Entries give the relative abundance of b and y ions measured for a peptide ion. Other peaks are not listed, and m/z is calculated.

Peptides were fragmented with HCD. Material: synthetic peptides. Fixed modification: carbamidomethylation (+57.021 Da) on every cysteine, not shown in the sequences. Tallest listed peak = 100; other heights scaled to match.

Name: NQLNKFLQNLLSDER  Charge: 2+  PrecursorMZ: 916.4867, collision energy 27
```
'175.119': 24 y1
'243.109': 83 b2
'304.162': 94 y2
'356.193': 44 b3
'419.188': 10 y3
'470.236': 23 b4
'506.221': 45 y4
'598.331': 21 b5
'619.305': 26 y5
'681.872': 9 y11(2+)
'732.389': 15 y6
'738.894': 30 y12(2+)
'745.399': 41 b6
'795.436': 65 y13(2+)
'846.432': 49 y7
'858.483': 29 b7
'859.465': 24 y14(2+)
'974.490': 48 y8
'986.542': 19 b8
'1087.574': 74 y9
'1100.585': 8 b9
'1213.669': 4 b10
'1234.643': 100 y10
'1326.753': 11 b11
'1362.738': 29 y11
'1413.785': 3 b12
'1476.781': 30 y12
'1528.812': 24 b13
'1589.865': 10 y13
```

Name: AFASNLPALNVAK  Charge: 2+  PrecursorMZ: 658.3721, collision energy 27
```
'147.113': 2 y1
'218.150': 4 y2
'219.113': 27 b2
'290.150': 11 b3
'317.218': 2 y3
'356.721': 1 y7(2+)
'377.182': 3 b4
'413.263': 1 y8(2+)
'431.261': 5 y4
'470.285': 1 y9(2+)
'491.225': 3 b5
'513.801': 1 y10(2+)
'544.345': 2 y5
'549.319': 2 y11(2+)
'604.309': 12 b6
'615.382': 2 y6
'622.854': 1 y12(2+)
'701.362': 1 b7
'712.435': 100 y7
'772.399': 1 b8
'825.519': 14 y8
'885.483': 1 b9
'939.562': 13 y9
'1026.594': 21 y10
'1097.631': 19 y11
```

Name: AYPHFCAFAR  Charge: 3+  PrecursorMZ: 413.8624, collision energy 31
```
'175.119': 13 y1
'246.156': 4 y2
'393.224': 7 y3
'454.713': 68 y7(2+)
'464.262': 10 y4
'503.240': 19 y8(2+)
'624.292': 41 y5
'771.361': 100 y6
'908.420': 14 y7
```

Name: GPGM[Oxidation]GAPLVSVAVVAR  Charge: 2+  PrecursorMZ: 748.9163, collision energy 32
```
'155.081': 5 b2
'175.119': 4 y1
'212.103': 7 b3
'246.156': 3 y2
'345.224': 4 y3
'359.138': 10 b4
'416.160': 3 b5
'444.293': 2 y4
'487.197': 11 b6
'505.821': 3 y10(2+)
'515.330': 5 y5
'584.250': 1 b7
'614.398': 3 y6
'643.368': 1 y13(2+)
'697.334': 1 b8
'701.430': 15 y7
'720.406': 2 y15(2+)
'796.402': 1 b9
'800.499': 9 y8
'913.583': 3 y9
'1010.636': 100 y10
'1053.540': 1 b12
'1081.673': 7 y11
'1138.694': 17 y12
'1251.677': 1 b14
'1285.730': 1 y13
'1342.751': 3 y14
```

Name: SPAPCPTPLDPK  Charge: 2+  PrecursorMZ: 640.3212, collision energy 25
```
'147.113': 3 y1
'185.092': 16 b2
'244.166': 100 y2
'256.129': 28 b3
'353.182': 2 b4
'359.193': 2 y3
'464.234': 3 y8(2+)
'512.760': 83 y9(2+)
'513.213': 7 b5
'548.279': 22 y10(2+)
'569.329': 6 y5
'596.805': 5 y11(2+)
'670.377': 1 y6
'711.313': 5 b7
'767.430': 24 y7
'808.366': 1 b8
'921.450': 2 b9
'927.460': 4 y8
'1024.513': 39 y9
'1036.477': 57 b10
'1095.550': 8 y10
```

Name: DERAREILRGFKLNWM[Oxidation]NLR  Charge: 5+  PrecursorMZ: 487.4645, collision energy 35
```
'175.119': 58 y1
'245.077': 7 b2
'288.203': 30 y2
'314.662': 7 b5(2+)
'368.184': 12 y5(2+)
'380.548': 7 b9(3+)
'401.178': 2 b3
'402.246': 100 y3
'413.222': 8 y9(3+)
'448.577': 7 b11(3+)
'484.263': 54 y11(3+)
'491.276': 24 b12(3+)
'528.970': 32 b13(3+)
'549.281': 31 y4
'566.985': 66 b14(3+)
'570.318': 6 b9(2+)
'629.011': 11 b15(3+)
'672.363': 7 b11(2+)
'735.361': 5 y5
```

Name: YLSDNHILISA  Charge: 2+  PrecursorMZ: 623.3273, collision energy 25
```
'177.087': 100 y2
'277.155': 40 b2
'290.171': 18 y3
'364.187': 4 b3
'403.255': 3 y4
'422.203': 7 b7(2+)
'478.745': 27 b8(2+)
'485.254': 2 y9(2+)
'516.339': 1 y5
'535.287': 16 b9(2+)
'541.796': 2 y10(2+)
'578.803': 18 b10(2+)
'653.398': 1 y6
'730.315': 8 b6
'767.441': 2 y7
'843.400': 24 b7
'882.468': 4 y8
'956.484': 89 b8
'969.500': 91 y9
'1069.568': 99 b9
'1082.584': 7 y10
'1156.600': 3 b10
```

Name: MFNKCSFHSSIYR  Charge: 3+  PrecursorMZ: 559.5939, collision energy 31
```
'175.119': 65 y1
'279.116': 22 b2
'338.182': 14 y2
'381.698': 32 y6(2+)
'526.726': 8 b8(2+)
'538.298': 30 y4
'570.242': 13 b9(2+)
'578.764': 55 y9(2+)
'625.330': 99 y5
'642.811': 56 y10(2+)
'699.833': 100 y11(2+)
'762.389': 34 y6
'773.367': 61 y12(2+)
'909.458': 12 y7
'996.490': 21 y8
'1156.520': 22 y9
```

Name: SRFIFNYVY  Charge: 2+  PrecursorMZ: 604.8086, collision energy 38
```
'182.081': 32 y1
'244.140': 3 b2
'281.150': 7 y2
'383.206': 1 b6(2+)
'391.209': 5 b3
'464.737': 5 b7(2+)
'504.293': 19 b4
'651.361': 19 b5
'765.404': 100 b6
'928.468': 50 b7
'1027.536': 5 b8
```